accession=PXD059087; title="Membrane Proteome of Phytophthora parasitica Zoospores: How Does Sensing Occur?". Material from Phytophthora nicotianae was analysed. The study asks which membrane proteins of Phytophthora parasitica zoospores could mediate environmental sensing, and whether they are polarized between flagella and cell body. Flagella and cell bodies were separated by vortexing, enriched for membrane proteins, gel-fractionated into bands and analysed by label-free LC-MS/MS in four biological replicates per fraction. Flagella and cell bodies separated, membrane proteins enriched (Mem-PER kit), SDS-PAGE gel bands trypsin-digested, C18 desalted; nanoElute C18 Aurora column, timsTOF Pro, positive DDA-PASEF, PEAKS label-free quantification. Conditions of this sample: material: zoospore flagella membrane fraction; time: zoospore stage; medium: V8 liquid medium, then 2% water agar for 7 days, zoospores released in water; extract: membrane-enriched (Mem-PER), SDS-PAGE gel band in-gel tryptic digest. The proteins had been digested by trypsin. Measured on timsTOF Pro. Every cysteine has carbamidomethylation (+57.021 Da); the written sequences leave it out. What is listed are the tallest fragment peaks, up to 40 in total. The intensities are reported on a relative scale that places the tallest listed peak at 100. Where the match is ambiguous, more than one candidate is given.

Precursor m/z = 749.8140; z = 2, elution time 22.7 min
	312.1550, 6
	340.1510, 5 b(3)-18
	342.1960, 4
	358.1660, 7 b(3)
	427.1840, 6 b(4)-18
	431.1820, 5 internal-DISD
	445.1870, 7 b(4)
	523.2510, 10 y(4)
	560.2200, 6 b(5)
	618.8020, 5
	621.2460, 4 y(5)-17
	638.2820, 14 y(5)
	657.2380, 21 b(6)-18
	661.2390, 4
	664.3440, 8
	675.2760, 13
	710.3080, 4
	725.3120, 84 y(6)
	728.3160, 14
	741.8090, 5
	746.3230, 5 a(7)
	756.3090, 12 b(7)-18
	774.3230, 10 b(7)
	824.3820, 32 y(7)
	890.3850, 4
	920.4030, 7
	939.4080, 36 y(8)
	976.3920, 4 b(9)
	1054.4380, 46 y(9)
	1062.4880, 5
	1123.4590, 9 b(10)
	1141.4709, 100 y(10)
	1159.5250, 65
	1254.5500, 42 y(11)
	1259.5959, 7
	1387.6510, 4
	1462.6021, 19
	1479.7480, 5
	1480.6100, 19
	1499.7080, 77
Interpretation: EDISDDVSDFNDK
How sure: very strong, 99%
Other candidates: none in contention
Modifications: none
Intensity explained: 63%
Backbone bonds with an ion: 9 of 12
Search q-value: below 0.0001
Neutral mass: 1497.613 Da
Order not fixed by the main ion series: E1-D2, N11-K13